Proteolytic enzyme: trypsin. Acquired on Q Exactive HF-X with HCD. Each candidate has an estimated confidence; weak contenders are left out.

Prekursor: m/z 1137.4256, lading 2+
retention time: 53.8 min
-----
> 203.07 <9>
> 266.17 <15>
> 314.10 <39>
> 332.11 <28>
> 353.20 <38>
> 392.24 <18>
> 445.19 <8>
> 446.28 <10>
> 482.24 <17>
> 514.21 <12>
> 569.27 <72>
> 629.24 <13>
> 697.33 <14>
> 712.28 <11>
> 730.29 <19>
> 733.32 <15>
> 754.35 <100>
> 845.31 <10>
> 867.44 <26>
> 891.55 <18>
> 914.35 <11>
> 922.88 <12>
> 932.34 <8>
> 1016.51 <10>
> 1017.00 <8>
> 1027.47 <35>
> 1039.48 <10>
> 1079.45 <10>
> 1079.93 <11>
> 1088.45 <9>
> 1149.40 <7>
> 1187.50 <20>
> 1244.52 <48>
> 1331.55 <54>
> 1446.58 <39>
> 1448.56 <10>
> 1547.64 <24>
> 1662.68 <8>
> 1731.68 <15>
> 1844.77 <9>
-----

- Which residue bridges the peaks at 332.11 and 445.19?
  Spacing 113.08 -> leucine or isoleucine (L/I), residue mass 113.08.

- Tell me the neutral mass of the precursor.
  Subtract 1.00728 from the m/z and multiply the result by 2: 2272.837 Da.

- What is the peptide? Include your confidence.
  DSELS(ph)DTDSGC(cam)C(cam)LGQSESDK(+4) (confidence 99%)

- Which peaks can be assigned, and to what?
  y7 = 754.35, y5 = 569.27, y12 = 1331.55, y11 = 1244.52, y13 = 1446.58, b3-H2O = 314.10, y3 = 353.20, y9 = 1027.47, b3 = 332.11, y8 = 867.44, y14 = 1547.64, y10 = 1187.50, b7-H3PO4 = 730.29, y4 = 482.24, y16-H3PO4 = 1731.68, y2 = 266.17, y6 = 697.33, b6-H3PO4 = 629.24, y17-H3PO4++ = 922.88, b5-H3PO4 = 514.21, b8-H3PO4 = 845.31, b2 = 203.07, y17-H3PO4 = 1844.77, b4 = 445.19, b11-H3PO4 = 1149.40

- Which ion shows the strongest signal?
  mz=754.35; ion=y7; description=the last 7 residues (GQSESDK), charge 1+